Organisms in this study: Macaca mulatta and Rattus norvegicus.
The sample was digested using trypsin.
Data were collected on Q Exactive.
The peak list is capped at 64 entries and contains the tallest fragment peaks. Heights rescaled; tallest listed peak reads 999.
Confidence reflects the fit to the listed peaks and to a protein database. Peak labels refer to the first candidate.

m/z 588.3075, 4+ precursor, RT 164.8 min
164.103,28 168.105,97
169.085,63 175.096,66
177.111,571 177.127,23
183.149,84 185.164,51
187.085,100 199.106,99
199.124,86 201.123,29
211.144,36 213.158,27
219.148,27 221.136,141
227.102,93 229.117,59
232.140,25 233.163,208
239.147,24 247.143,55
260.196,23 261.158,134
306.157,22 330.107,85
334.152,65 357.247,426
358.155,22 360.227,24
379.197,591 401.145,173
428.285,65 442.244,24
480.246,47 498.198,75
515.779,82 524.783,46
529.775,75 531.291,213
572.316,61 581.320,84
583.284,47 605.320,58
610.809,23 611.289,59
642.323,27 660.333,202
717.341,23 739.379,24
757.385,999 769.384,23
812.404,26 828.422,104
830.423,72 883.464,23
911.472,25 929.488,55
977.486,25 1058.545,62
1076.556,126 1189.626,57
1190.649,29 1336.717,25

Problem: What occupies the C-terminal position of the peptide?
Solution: That is lysine (K).

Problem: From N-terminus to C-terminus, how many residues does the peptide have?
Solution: Number of residues: 20.

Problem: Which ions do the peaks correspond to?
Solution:
260.196	y2
357.247	y3
428.285	y4
531.291	y5
660.333	y6
757.385	y7
379.197	y7++
828.422	y8
717.341	b6
830.423	b7
929.488	b8
1076.556	b9
1189.626	b10
1336.717	b11
642.323	y6-H2O
739.379	y7-H2O
812.404	b7-H2O
911.472	b8-H2O
1058.545	b9-H2O
529.775	b9-H2O++
183.149	PL-CO internal
185.164	LV-CO internal
199.106	PE-CO internal
201.123	DL-CO internal
211.144	PL internal
213.158	LV internal
219.148	VF-CO internal
227.102	PE internal
229.117	DL internal
233.163	FI-CO internal
247.143	VF internal
261.158	FI internal
306.157	FW-CO internal
330.107	PEC internal
334.152	FW internal
360.227	LVF internal
401.145	APEC internal
498.198	PECAP internal

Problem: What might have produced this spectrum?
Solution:
#1 ESKKEDLVFIFWAPECAPLK (prob. 99%)

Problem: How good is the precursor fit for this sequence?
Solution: We calculate m/z 588.3092, so the error is -3.0 ppm.

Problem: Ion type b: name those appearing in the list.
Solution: b6, b7, b8, b9, b10 and b11.